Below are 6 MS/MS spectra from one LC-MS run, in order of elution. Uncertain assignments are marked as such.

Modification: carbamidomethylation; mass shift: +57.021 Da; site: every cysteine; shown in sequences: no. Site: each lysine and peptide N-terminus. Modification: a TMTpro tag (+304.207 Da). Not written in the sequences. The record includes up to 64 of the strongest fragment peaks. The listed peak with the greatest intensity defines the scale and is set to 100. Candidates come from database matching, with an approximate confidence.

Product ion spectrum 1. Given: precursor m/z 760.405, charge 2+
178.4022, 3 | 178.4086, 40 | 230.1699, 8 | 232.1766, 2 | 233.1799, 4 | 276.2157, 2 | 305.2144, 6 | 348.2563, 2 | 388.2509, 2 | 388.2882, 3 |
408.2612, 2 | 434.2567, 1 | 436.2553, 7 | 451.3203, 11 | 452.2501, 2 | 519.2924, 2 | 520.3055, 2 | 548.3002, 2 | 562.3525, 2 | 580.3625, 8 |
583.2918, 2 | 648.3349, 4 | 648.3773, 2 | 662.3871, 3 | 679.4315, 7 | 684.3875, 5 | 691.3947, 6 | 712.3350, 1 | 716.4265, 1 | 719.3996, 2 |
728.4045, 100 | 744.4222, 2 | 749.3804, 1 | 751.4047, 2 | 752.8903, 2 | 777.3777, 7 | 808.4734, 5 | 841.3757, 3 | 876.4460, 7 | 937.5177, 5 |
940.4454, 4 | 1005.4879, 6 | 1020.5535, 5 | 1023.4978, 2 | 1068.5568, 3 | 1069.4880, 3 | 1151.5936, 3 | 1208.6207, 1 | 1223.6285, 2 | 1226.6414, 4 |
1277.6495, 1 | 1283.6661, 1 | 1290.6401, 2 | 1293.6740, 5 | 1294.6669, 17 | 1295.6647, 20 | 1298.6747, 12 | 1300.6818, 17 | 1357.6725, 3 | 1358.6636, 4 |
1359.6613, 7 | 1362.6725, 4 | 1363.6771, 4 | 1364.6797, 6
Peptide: M(+15.99)MEEVEK (likely) or MM(+15.99)EEVEK (unlikely)
Protein's organism: Homo sapiens
Observed mass: 1518.795 Da
Assignments, assuming the first: 451.3203 is y1; 580.3625 is y2; 679.4315 is y3; 808.4734 is y4; 937.5177 is y5; 1068.5568 is y6; 452.2501 is b1; 583.2918 is b2; 712.3350 is b3; 841.3757 is b4; 940.4454 is b5; 1069.4880 is b6; 562.3525 is y2-18; 519.2924 is b2-64; 648.3349 is b3-64; 777.3777 is b4-64; 876.4460 is b5-64; 1005.4879 is b6-64; 728.4045 is p-64(2+); 751.4047 is p-18(2+); 305.2144 is whole tag

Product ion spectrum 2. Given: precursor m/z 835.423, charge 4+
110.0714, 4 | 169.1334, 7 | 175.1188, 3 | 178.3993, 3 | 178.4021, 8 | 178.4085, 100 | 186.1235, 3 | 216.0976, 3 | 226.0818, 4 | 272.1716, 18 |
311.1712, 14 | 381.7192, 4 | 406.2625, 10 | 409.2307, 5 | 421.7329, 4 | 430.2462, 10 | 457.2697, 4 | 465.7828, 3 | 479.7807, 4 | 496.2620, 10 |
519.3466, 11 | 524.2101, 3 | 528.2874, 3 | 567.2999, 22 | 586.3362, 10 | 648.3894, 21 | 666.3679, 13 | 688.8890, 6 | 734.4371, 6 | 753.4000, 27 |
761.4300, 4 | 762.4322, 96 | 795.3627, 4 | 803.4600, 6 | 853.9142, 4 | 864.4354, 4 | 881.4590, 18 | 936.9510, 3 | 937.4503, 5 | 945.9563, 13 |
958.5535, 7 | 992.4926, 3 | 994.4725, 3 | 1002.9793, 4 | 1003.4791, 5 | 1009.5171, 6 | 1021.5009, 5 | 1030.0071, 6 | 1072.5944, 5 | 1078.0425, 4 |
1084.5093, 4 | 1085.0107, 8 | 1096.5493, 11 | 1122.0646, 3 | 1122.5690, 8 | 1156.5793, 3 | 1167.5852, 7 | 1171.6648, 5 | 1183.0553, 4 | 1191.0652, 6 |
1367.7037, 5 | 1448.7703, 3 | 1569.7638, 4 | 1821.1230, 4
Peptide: TLENPVNVYNPSHSDSLASQQSVASHPR (confident)
Explained intensity: 69%
Protein's organism: Homo sapiens
Observed mass: 3337.663 Da
Stretches of unproven order: P5-V6, P11-S12, S14-D15
Assignments: 175.1188 is y1; 272.1716 is y2; 409.2307 is y3; 496.2620 is y4; 567.2999 is y5; 666.3679 is y6; 753.4000 is y7; 881.4590 is y8; 1009.5171 is y9; 1096.5493 is y10; 1167.5852 is y11; 1367.7037 is y13; 1569.7638 is y15; 853.9142 is y16(2+); 945.9563 is y18(2+); 1002.9793 is y19(2+); 1084.5093 is y20(2+); 1191.0652 is y22(2+); 406.2625 is b1; 519.3466 is b2; 648.3894 is b3; 762.4322 is b4; 958.5535 is b6; 1072.5944 is b7; 1171.6648 is b8; 1448.7703 is b10; 1030.0071 is b16(2+); 1122.0646 is b18(2+); 864.4354 is y8-17; 992.4926 is y9-17; 936.9510 is y18-18(2+); 937.4503 is y18-17(2+); 994.4725 is y19-17(2+); 1021.5009 is b16-17(2+); 1078.0425 is b17-17(2+); 1156.5793 is b19-18(2+); 734.4371 is a4; 216.0976 is int. SQ; 311.1712 is int. NPV; 524.2101 is int. PSHSD; 110.0714 is immonium H; 1003.4791 is y19(2+) M+1; 1085.0107 is y20(2+) M+1; 1122.5690 is b18(2+) M+1

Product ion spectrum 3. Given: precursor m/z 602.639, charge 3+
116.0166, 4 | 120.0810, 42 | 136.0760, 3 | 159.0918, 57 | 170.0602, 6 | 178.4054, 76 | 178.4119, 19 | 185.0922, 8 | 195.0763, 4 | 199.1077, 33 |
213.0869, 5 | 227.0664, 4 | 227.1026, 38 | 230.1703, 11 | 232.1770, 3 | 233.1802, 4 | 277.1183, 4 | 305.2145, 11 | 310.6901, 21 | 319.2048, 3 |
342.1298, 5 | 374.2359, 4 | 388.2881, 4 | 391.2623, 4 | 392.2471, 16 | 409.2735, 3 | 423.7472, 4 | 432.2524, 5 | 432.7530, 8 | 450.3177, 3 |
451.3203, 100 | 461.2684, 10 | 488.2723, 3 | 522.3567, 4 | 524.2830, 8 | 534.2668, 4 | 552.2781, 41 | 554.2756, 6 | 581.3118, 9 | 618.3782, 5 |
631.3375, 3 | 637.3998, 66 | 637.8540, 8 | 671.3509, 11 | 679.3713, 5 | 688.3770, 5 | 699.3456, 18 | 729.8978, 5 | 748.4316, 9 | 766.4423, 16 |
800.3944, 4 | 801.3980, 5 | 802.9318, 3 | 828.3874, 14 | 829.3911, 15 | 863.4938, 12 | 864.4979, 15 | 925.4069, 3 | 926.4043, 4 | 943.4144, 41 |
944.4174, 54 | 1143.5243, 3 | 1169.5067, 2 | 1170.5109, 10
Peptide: SCFEDPEWK (confident)
Explained intensity: 64%
Protein's organism: Homo sapiens
Observed mass: 1804.895 Da
Stretches of unproven order: none
Assignments: 451.3203 is y1; 637.3998 is y2; 319.2048 is y2(2+); 766.4423 is y3; 863.4938 is y4; 432.2524 is y4(2+); 392.2471 is b1; 552.2781 is b2; 699.3456 is b3; 828.3874 is b4; 943.4144 is b5; 1169.5067 is b7; 310.6901 is y2-17(2+); 748.4316 is y3-18; 534.2668 is b2-18; 925.4069 is b5-18; 524.2830 is a2; 671.3509 is a3; 800.3944 is a4; 185.0922 is int. DP-28; 199.1077 is int. PE-28; 213.0869 is int. DP; 227.1026 is int. PE; 277.1183 is int. FE; 342.1298 is int. EDP; 120.0810 is immonium F; 159.0918 is immonium W; 305.2145 is whole tag

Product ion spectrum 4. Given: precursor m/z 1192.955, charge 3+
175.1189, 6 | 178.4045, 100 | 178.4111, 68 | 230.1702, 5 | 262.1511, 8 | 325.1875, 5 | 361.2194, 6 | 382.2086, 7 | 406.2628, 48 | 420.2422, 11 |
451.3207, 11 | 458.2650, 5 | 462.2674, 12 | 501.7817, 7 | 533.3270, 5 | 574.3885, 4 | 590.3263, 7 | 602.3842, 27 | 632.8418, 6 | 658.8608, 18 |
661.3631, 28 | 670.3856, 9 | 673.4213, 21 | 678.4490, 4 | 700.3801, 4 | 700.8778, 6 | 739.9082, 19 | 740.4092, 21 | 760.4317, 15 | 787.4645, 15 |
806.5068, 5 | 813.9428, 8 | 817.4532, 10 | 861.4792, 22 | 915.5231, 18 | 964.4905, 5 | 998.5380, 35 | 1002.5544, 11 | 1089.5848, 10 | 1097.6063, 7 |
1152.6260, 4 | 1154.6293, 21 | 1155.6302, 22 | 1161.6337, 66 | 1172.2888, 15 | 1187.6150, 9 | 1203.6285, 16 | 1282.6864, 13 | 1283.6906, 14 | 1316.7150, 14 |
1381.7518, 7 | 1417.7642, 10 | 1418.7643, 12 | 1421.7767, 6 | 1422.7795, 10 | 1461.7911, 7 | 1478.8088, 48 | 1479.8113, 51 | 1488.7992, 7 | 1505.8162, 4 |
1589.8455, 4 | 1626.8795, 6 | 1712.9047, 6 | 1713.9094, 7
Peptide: TPVANQSSNLTATQM(+15.99)SFPVQGVHTVAQTVSR (confident)
Explained intensity: 61%
Protein's organism: Homo sapiens
Observed mass: 3575.843 Da
Stretches of unproven order: P2-V3, Q14-M15, S16-F17
Assignments: 175.1189 is y1; 262.1511 is y2; 361.2194 is y3; 462.2674 is y4; 590.3263 is y5; 661.3631 is y6; 760.4317 is y7; 861.4792 is y8; 998.5380 is y9; 1097.6063 is y10; 1154.6293 is y11; 1282.6864 is y12; 1381.7518 is y13; 1478.8088 is y14; 739.9082 is y14(2+); 1712.9047 is y16; 1187.6150 is y22(2+); 406.2628 is b1; 602.3842 is b3; 673.4213 is b4; 787.4645 is b5; 915.5231 is b6; 1002.5544 is b7; 1089.5848 is b8; 1203.6285 is b9; 1316.7150 is b10; 1417.7642 is b11; 1488.7992 is b12; 1589.8455 is b13; 632.8418 is y12-18(2+); 1461.7911 is y14-17; 574.3885 is a3; 325.1875 is int. PVQ; 382.2086 is int. PVAN; 740.4092 is y14(2+) M+1; 1155.6302 is y11 M+1; 1283.6906 is y12 M+1; 1418.7643 is b11 M+1; 1479.8113 is y14 M+1; 1713.9094 is y16 M+1

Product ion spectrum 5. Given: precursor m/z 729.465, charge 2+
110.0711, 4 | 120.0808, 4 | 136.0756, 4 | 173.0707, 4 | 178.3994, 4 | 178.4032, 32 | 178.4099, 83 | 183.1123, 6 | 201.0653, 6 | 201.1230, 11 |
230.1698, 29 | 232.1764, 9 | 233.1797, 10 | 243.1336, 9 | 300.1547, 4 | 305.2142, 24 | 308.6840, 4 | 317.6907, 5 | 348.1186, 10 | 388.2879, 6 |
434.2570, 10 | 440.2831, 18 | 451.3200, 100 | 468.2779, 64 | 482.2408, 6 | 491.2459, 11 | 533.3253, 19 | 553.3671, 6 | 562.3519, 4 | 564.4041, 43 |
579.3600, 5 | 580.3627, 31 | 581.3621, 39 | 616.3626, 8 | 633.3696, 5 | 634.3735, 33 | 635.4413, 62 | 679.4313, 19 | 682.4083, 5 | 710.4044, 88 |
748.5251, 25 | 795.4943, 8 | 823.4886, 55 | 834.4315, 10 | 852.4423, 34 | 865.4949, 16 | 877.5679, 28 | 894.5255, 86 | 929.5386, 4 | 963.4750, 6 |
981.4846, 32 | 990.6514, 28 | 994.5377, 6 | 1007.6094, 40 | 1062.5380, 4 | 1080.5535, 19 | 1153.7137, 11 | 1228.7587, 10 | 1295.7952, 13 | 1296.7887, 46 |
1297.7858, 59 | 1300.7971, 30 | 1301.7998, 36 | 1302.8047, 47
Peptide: YIEIAIK (confident)
Explained intensity: 49%
Protein's organism: Homo sapiens
Observed mass: 1456.915 Da
Stretches of unproven order: none
Assignments: 451.3200 is y1; 564.4041 is y2; 635.4413 is y3; 748.5251 is y4; 877.5679 is y5; 990.6514 is y6; 468.2779 is b1; 581.3621 is b2; 710.4044 is b3; 823.4886 is b4; 894.5255 is b5; 1007.6094 is b6; 440.2831 is a1; 553.3671 is a2; 682.4083 is a3; 795.4943 is a4; 243.1336 is int. IE; 136.0756 is immonium Y; 305.2142 is whole tag

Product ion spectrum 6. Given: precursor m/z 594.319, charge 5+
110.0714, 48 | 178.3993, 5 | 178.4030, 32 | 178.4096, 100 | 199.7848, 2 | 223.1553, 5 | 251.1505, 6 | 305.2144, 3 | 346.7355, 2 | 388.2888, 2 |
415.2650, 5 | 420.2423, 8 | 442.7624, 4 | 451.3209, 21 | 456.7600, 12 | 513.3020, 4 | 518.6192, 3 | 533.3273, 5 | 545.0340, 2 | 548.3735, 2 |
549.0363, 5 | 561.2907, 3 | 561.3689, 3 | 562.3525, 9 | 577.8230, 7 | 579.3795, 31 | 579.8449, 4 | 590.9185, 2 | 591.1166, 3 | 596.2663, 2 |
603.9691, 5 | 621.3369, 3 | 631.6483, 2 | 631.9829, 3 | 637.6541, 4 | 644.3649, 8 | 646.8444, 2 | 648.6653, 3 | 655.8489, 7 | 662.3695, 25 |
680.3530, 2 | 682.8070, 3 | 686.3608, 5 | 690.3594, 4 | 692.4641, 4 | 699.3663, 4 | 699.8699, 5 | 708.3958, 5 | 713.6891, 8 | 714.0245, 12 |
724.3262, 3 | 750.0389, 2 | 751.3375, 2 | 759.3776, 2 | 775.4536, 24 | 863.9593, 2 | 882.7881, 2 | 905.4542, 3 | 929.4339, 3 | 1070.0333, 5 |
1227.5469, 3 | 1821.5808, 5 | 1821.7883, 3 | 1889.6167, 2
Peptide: DIELHLESSSHQETLDHIQK (confident)
Explained intensity: 59%
Protein's organism: Homo sapiens
Observed mass: 2966.559 Da
Stretches of unproven order: S9-H11, L15-D16
Assignments: 451.3209 is y1; 579.3795 is y2; 692.4641 is y3; 346.7355 is y3(2+); 415.2650 is y4(2+); 579.8449 is y7(2+); 644.3649 is y8(2+); 708.3958 is y9(2+); 863.9593 is y12(2+); 420.2423 is b1; 533.3273 is b2; 662.3695 is b3; 775.4536 is b4; 456.7600 is b5(2+); 513.3020 is b6(2+); 577.8230 is b7(2+); 621.3369 is b8(2+); 905.4542 is b13(2+); 603.9691 is b13(3+); 637.6541 is b14(3+); 1070.0333 is b16(2+); 713.6891 is b16(3+); 759.3776 is b17(3+); 561.3689 is y2-18; 562.3525 is y2-17; 655.8489 is b9-18(2+); 699.3663 is b10-18(2+); 590.9185 is p-17(5+); 223.1553 is int. LH-28; 251.1505 is int. LH; 110.0714 is immonium H; 305.2144 is whole tag; 591.1166 is p-17(5+) M+1; 699.8699 is b10-18(2+) M+1; 714.0245 is b16(3+) M+1

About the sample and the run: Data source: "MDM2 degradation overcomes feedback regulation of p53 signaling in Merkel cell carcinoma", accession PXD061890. Organism(s): Homo sapiens. Digestion was done with trypsin. Data were collected with HCD fragmentation on Orbitrap Fusion Lumos.